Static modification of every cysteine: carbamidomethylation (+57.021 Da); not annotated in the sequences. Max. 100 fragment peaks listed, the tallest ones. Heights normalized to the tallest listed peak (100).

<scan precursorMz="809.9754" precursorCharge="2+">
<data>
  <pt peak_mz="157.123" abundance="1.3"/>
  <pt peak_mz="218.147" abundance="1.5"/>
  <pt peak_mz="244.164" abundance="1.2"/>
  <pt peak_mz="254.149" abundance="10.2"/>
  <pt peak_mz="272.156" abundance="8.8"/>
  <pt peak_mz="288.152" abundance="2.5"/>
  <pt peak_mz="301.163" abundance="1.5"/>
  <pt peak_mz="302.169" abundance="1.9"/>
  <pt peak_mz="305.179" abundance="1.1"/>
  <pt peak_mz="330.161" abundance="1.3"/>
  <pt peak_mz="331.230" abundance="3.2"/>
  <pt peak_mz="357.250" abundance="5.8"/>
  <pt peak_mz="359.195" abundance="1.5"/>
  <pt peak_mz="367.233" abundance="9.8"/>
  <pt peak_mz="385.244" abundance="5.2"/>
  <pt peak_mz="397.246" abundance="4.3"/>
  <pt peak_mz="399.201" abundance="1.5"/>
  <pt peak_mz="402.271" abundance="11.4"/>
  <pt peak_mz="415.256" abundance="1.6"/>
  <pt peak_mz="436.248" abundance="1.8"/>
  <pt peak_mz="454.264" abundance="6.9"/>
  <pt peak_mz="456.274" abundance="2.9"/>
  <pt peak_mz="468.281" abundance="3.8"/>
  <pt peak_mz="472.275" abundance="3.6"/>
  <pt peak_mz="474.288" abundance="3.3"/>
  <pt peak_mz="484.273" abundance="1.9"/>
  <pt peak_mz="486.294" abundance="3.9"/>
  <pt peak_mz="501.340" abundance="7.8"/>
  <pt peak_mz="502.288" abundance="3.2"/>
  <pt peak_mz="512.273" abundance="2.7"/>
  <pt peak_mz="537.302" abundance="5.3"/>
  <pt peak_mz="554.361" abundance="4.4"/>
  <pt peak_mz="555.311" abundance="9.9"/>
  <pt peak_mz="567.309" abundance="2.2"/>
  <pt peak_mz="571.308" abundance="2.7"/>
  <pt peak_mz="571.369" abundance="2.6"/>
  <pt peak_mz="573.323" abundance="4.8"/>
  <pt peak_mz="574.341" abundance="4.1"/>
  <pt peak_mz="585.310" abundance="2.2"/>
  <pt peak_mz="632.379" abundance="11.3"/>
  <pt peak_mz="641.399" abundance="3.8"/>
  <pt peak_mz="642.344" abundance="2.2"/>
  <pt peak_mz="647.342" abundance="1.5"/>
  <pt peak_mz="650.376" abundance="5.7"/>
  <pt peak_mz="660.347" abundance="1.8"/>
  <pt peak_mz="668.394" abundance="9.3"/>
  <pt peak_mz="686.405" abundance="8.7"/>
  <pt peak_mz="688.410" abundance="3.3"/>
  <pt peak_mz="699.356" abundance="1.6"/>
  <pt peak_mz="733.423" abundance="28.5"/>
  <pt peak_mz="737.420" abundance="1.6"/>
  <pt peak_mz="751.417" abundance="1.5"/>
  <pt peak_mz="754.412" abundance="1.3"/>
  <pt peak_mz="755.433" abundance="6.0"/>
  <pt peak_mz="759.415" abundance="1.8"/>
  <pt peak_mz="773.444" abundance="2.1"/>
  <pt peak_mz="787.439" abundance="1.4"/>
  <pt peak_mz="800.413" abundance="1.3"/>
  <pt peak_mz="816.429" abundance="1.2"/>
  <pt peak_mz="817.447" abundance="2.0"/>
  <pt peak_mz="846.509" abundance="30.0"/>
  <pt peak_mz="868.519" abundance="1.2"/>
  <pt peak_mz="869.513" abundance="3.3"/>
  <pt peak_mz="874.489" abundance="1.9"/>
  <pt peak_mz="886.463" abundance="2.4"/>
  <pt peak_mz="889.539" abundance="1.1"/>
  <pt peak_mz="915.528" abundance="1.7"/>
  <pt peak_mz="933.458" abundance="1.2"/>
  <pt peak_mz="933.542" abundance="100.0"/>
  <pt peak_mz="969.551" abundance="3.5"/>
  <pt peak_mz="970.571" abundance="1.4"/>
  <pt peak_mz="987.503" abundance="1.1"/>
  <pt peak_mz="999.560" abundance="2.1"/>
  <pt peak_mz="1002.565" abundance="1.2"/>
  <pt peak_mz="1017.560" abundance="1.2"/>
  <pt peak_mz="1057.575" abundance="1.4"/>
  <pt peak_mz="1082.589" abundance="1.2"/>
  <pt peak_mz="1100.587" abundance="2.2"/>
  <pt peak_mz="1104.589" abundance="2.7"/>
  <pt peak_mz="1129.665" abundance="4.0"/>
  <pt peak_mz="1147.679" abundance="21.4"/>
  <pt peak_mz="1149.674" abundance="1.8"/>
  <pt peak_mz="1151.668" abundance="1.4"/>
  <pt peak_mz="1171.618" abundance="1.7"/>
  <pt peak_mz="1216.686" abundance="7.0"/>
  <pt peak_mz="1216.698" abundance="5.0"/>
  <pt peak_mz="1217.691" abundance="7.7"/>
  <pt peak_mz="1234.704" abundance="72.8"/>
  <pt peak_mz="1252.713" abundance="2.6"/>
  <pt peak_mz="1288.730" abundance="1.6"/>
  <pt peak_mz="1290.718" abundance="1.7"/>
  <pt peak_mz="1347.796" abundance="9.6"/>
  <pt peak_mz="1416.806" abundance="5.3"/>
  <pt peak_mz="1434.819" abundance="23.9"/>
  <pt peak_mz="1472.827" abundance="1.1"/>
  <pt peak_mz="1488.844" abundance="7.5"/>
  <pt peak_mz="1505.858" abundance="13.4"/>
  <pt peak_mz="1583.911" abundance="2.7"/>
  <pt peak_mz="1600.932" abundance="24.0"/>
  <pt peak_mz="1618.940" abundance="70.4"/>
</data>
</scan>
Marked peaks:
y2 +AK 218.147
y3 +L 331.230
y4 +A 402.271
y5 +V 501.340
y6 +M 632.379
y7 +T 733.423
y8 +L 846.509
y9 +S 933.542
y10 +K(+86.04) 1147.679
y10²⁺ 574.341
y11 +S 1234.704
y12 +I 1347.796
y13 +S 1434.819
y14 +A 1505.858
b3 +IAS 272.156
b4 +I 385.244
b5 +S 472.275
b6 +K(+86.04) 686.405
b7 +S 773.444
b11 1217.691
b12 +A 1288.730
b14 +LA 1472.827
y9-H2O 915.528
y10-H2O 1129.665
y11-H2O 1216.698
y13-H2O 1416.806
y14-NH3 1488.844
b3-H2O 254.149
b4-H2O 367.233
b5-H2O 454.264
b6-H2O 668.394
b7-H2O 755.433
b8-H2O 868.519
b8-NH3 869.513
b9-H2O 969.551
b10-H2O 1100.587
a3 244.164
a4 357.250
precursor 1618.940
int(SK(+86.04)) 302.169
int(ISK(+86.04)-H2O) 397.246
int(ISK(+86.04)) 415.256
int(SISK(+86.04)) 502.288
Candidates: {"IASISK(+86.04)SLTMVALAK": "90%"}
Modifications: hydroxyisobutyrylation on K6
Precursor error: -0.8 ppm
Bond coverage: 14 of 14
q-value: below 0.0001
Observed mass: 1617.936 Da
Residues whose order the peaks leave open: none

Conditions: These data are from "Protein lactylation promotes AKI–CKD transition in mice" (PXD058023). Sample source (organism): Mus musculus. The proteins had been digested by trypsin. The data come from timsTOF Pro. Fragment peaks have been charge-reduced to 1+ wherever their charge could be determined.